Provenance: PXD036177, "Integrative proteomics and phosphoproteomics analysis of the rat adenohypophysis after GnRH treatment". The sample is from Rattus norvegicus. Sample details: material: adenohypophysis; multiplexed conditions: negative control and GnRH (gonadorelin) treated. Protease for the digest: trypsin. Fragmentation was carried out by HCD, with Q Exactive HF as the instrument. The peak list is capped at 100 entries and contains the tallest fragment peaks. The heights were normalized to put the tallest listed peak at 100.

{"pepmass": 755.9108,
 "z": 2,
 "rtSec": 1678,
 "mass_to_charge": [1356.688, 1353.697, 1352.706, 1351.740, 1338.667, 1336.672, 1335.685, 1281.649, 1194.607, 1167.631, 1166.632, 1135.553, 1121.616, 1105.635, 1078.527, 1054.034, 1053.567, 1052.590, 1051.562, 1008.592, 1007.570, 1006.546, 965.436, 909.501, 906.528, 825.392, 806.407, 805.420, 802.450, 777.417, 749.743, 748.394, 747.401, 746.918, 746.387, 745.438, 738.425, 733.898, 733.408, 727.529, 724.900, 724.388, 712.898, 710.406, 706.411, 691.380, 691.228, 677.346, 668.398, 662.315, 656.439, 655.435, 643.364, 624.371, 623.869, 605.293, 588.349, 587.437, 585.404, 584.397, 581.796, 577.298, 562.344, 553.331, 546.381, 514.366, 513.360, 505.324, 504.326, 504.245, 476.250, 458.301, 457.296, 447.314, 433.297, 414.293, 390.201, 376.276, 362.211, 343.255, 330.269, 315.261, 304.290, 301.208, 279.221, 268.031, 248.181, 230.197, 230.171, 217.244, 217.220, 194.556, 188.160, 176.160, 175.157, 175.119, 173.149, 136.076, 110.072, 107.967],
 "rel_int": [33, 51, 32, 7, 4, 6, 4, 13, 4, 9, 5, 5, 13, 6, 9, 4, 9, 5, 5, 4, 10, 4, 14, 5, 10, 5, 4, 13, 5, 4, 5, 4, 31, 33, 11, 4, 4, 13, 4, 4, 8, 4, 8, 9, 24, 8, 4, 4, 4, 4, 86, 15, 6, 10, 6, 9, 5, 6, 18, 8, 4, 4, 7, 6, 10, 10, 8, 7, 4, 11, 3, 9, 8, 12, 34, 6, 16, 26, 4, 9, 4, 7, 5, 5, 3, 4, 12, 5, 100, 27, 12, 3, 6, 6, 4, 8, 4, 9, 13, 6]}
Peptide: [TMT6plex]-C[Carbamidomethyl]NTTVC[Carbamidomethyl]LGK[TMT6plex] (confidence 99%)
Modifications: a TMT 6/10/11-plex tag on the N-terminus, carbamidomethylation on C1, carbamidomethylation on C6 and a TMT 6/10/11-plex tag on K9 | Explained intensity: 30% | Bond coverage: 7 of 8 | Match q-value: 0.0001 | Source protein: N-terminal kinase-like protein (Scyl1, Q5M9F8) | Location: 446-454 | Protein's organism: Rattus norvegicus | Stretches of unproven order: T4-V5
Peak annotations: tag ion (230.171), y1 (376.276), b1 (390.201), y2 (433.297), a2 (476.250), b2 (504.245), y3 (546.381), a3 (577.298), b3 (605.293), y4 (706.411), p-NH3²⁺ (747.401), y6 (906.528), b6 (965.436), y7 (1007.570), b7 (1078.527), y8 (1121.616), b8 (1135.553)